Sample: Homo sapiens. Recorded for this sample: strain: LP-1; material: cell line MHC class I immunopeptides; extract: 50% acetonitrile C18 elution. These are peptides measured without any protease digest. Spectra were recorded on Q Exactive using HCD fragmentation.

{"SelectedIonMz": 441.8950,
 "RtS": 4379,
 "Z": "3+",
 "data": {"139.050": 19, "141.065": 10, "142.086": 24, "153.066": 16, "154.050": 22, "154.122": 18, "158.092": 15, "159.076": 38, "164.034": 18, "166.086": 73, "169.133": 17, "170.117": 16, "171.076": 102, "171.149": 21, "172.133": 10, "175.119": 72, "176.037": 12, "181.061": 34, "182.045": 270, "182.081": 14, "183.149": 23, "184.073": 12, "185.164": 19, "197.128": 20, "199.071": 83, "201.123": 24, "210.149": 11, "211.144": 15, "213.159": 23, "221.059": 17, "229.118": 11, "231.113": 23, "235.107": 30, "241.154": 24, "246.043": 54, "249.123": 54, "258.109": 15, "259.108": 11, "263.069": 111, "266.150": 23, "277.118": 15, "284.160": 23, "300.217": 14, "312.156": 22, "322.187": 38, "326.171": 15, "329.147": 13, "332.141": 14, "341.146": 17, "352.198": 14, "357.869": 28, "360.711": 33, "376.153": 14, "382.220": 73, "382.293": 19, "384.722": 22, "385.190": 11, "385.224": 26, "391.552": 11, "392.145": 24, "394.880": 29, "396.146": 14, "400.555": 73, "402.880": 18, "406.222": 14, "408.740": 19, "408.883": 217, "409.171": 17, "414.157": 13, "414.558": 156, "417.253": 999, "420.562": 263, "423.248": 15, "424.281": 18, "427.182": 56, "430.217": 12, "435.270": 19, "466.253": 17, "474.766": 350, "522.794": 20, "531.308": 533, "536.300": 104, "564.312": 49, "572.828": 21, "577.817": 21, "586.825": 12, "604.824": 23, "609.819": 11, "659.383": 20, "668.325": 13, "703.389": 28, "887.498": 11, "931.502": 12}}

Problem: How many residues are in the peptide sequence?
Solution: It contains 10 residues.

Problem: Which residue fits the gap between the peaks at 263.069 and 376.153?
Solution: The difference is 113.084, which corresponds to leucine or isoleucine (L/I), residue mass 113.084.

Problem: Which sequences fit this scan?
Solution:
#1 DM(ox)LDIREIFR | 0.99

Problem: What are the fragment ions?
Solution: {"y1-NH3": 158.092, "y1": 175.119, "b2-CH4SO": 199.071, "internal LD-CO": 201.123, "internal LD": 229.118, "b2": 263.069, "b3-CH4SO": 312.156, "y2": 322.187, "y5-NH3^2": 352.198, "y5^2": 360.711, "b3": 376.153, "y6-NH3^2": 408.740, "y6^2": 417.253, "p-CH4SO^3": 420.562, "b4-CH4SO": 427.182, "y3": 435.270, "y7-NH3^2": 466.253, "y7^2": 474.766, "y8-NH3^2": 522.794, "y8^2": 531.308, "y4": 564.312, "y9-CH4SO^2": 572.828, "y9^2": 604.824, "y5-NH3": 703.389, "y7-NH3": 931.502}

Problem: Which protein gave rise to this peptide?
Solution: Annexin A6 (ANXA6, P08133), residues 285 to 294.